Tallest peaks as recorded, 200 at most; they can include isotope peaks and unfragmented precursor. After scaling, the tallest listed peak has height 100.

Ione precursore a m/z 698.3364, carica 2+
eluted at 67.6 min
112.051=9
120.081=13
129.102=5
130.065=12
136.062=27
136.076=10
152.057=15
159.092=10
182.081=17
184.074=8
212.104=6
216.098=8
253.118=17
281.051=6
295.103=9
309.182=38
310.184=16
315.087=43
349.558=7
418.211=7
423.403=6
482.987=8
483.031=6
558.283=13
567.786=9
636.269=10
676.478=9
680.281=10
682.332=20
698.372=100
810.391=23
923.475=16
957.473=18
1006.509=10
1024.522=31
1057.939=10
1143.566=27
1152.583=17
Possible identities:
#1 NEQTLQRSWAY - 0.99
Calculated monoisotopic mass: 1394.6579 Da; Share of listed intensity explained: 39%; Backbone bonds with an ion: 8 of 10; Species: Homo sapiens
Fragment matches: 136.08 immonium Y | 159.09 immonium W | 182.08 y1+ | 216.10 a2+ | 253.12 y2+ | 558.28 int QRSW | 567.79 y9-H2O++ | 682.33 y5+ | 810.39 y6+ | 923.48 y7+ | 957.47 b8+ | 1006.51 y8-H2O+ | 1024.52 y8+ | 1143.57 b9+ | 1152.58 y9+

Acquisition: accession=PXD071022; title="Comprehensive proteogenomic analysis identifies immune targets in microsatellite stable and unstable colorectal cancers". The sample analysed here came from Homo sapiens. The peptides under study were measured in the absence of a protease digestion step. The instrument used was Orbitrap Ascend.